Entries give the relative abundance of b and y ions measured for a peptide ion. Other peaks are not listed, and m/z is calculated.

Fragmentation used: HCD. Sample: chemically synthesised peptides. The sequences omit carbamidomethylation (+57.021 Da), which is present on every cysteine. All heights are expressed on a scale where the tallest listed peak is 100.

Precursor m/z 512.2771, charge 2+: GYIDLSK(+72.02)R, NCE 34
(175.12, 13.4) = y1
(221.09, 21.3) = b2
(288.18, 0.9) = y4²⁺
(334.18, 2.6) = b3
(375.24, 5.1) = y2
(402.23, 1.3) = y6²⁺
(449.20, 2.3) = b4
(462.27, 29.3) = y3
(575.35, 47.0) = y4
(690.38, 100.0) = y5
(803.46, 40.2) = y6

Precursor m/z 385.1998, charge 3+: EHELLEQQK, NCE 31
(138.09, 0.3) = y2²⁺
(147.11, 25.6) = y1
(198.58, 0.7) = b3²⁺
(202.12, 3.3) = y3²⁺
(266.64, 1.2) = y4²⁺
(267.11, 44.0) = b2
(275.17, 22.3) = y2
(311.66, 0.7) = b5²⁺
(323.18, 4.4) = y5²⁺
(396.15, 100.0) = b3
(403.23, 22.3) = y3
(444.25, 0.3) = y7²⁺
(504.24, 1.2) = b8²⁺
(509.24, 91.5) = b4
(512.77, 0.4) = y8²⁺
(532.27, 87.9) = y4
(622.32, 22.7) = b5
(645.36, 6.2) = y5
(751.36, 3.6) = b6
(879.42, 0.1) = b7

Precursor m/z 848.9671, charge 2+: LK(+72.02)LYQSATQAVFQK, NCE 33
(147.11, 7.8) = y1
(275.17, 8.8) = y2
(314.21, 100.0) = b2
(422.24, 26.2) = y3
(427.29, 37.9) = b3
(521.31, 13.1) = y4
(590.35, 2.9) = b4
(592.35, 13.3) = y5
(720.40, 5.4) = y6
(821.45, 9.6) = y7
(892.49, 11.6) = y8
(979.52, 28.3) = y9
(1107.58, 20.6) = y10
(1270.64, 31.5) = y11
(1383.73, 30.1) = y12

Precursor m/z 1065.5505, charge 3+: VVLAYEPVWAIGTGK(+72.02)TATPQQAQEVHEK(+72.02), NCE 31
(110.07, 10.3) = y1²⁺
(199.14, 100.0) = b2
(312.23, 62.6) = b3
(357.18, 8.2) = y5²⁺
(383.27, 12.3) = b4
(485.24, 11.3) = y3
(546.33, 14.4) = b5
(584.30, 1.2) = y4
(633.31, 12.7) = y10²⁺
(675.37, 23.9) = b6
(683.83, 3.4) = y11²⁺
(713.35, 10.7) = y5
(769.88, 4.0) = y13²⁺
(841.41, 1.1) = y6
(898.44, 7.1) = y15²⁺
(912.44, 29.7) = y7
(977.48, 10.5) = y17²⁺
(1034.02, 8.8) = y18²⁺
(1040.50, 8.5) = y8
(1057.57, 8.7) = b9
(1069.54, 2.7) = y19²⁺
(1162.58, 3.3) = y20²⁺
(1260.64, 82.2) = y22²⁺
(1265.61, 82.8) = y10
(1325.16, 24.2) = y23²⁺
(1366.66, 24.6) = y11
(1406.69, 3.4) = y24²⁺
(1424.24, 8.5) = b26²⁺
(1437.70, 15.2) = y12
(1442.21, 0.9) = y25²⁺
(1488.76, 1.9) = b27²⁺
(1538.74, 4.8) = y13
(1738.86, 2.5) = y14
(1896.93, 7.9) = y16
(1953.95, 9.7) = y17

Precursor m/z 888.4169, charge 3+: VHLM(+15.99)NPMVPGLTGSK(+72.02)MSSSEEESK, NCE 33
(147.11, 20.0) = y1
(234.14, 18.0) = y2
(237.13, 8.7) = b2
(350.22, 8.1) = b3
(354.68, 15.4) = b6²⁺
(363.19, 9.1) = y3
(492.23, 13.4) = y4
(497.25, 14.1) = b4
(611.30, 50.3) = b5
(708.30, 9.3) = y6
(795.34, 18.5) = y7
(839.39, 35.5) = b7
(863.40, 33.1) = y16²⁺
(882.37, 57.4) = y8
(938.46, 100.0) = b8
(1013.41, 45.9) = y9
(1092.53, 11.8) = b10
(1205.62, 6.5) = b11
(1213.53, 17.4) = y10
(1300.56, 10.4) = y11
(1357.58, 27.5) = y12
(1458.63, 19.8) = y13
(1725.78, 17.9) = y16

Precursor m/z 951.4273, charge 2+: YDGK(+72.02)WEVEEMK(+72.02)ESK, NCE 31
(147.11, 27.2) = y1
(234.14, 49.2) = y2
(279.10, 57.1) = b2
(336.12, 16.0) = b3
(363.19, 35.7) = y3
(526.25, 0.8) = y8²⁺
(536.24, 68.5) = b4
(540.24, 1.7) = b8²⁺
(563.30, 63.5) = y4
(694.34, 61.3) = y5
(722.31, 20.9) = b5
(770.34, 5.1) = b11²⁺
(823.39, 42.0) = y6
(851.36, 21.6) = b6
(950.43, 3.5) = b7
(1051.50, 81.6) = y8
(1079.47, 3.9) = b8
(1180.54, 83.2) = y9
(1208.51, 1.4) = b9
(1339.55, 0.7) = b10
(1366.62, 100.0) = y10
(1566.74, 1.5) = y11
(1623.76, 7.3) = y12
(1738.78, 0.2) = y13

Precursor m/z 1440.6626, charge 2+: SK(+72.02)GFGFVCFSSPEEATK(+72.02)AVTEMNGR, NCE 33
(175.12, 13.3) = y1
(232.14, 15.4) = y2
(288.16, 27.7) = b2
(345.18, 39.8) = b3
(346.18, 32.4) = y3
(477.22, 47.9) = y4
(492.25, 14.9) = b4
(606.27, 27.7) = y5
(696.34, 11.0) = b6
(707.31, 100.0) = y6
(795.40, 15.6) = b7
(806.38, 60.4) = y7
(877.42, 78.0) = y8
(1077.54, 43.6) = y9
(1178.58, 36.8) = y10
(1249.62, 26.1) = y11
(1378.66, 20.5) = y12
(1604.76, 80.0) = y14
(1691.79, 36.3) = y15
(1778.82, 30.8) = y16